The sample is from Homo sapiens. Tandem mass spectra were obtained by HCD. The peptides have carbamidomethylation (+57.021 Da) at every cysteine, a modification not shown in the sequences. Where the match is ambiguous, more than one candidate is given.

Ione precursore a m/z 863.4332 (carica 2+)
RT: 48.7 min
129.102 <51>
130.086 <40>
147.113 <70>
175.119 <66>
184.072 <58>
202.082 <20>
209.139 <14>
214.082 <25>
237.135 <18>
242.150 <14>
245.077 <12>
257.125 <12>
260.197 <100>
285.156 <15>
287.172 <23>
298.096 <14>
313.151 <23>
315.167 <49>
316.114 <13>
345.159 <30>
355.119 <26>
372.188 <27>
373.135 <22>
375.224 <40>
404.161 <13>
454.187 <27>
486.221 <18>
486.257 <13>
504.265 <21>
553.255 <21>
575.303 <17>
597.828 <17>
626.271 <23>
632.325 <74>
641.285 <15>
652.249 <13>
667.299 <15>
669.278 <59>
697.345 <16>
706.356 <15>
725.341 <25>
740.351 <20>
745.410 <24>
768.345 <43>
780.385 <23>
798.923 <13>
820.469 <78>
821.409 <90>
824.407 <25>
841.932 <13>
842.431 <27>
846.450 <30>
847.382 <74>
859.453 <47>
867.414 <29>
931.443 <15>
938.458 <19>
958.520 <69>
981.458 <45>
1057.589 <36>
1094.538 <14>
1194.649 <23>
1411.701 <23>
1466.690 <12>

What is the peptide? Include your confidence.
[Carbamyl]-SAIGCHVVNIGAEDLK (0.99)

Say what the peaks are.
  129.102 y(1)-H2O
  130.086 y(1)-NH3
  147.113 y(1)
  184.072 b(2)-H2O
  202.082 b(2)
  209.139 int(HV-CO)
  237.135 int(HV)
  242.150 int(AIG)
  245.077 int(ED)
  260.197 y(2)
  285.156 int(NIG)
  287.172 a(3)
  298.096 int(CH)
  315.167 b(3)
  316.114 int(AED)
  355.119 int(GCH)
  372.188 b(4)
  373.135 int(GAED)
  375.224 y(3)
  454.187 int(GCHV)
  486.257 y(4)-H2O
  504.265 y(4)
  575.303 y(5)
  597.828 y(11)^2
  632.325 y(6)
  641.285 a(6)
  669.278 b(6)
  697.345 y(13)-H2O^2
  706.356 y(13)^2
  740.351 a(7)
  745.410 y(7)
  768.345 b(7)
  842.431 y(8)-NH3
  859.453 y(8)
  867.414 b(8)
  958.520 y(9)
  981.458 b(9)
  1057.589 y(10)
  1094.538 b(10)
  1194.649 y(11)
  1411.701 y(13)

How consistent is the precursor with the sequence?
Calc. m/z 863.4331, error +0.2 ppm.

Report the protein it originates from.
Plastin-2 (LCP1, P13796), residues 202 to 217.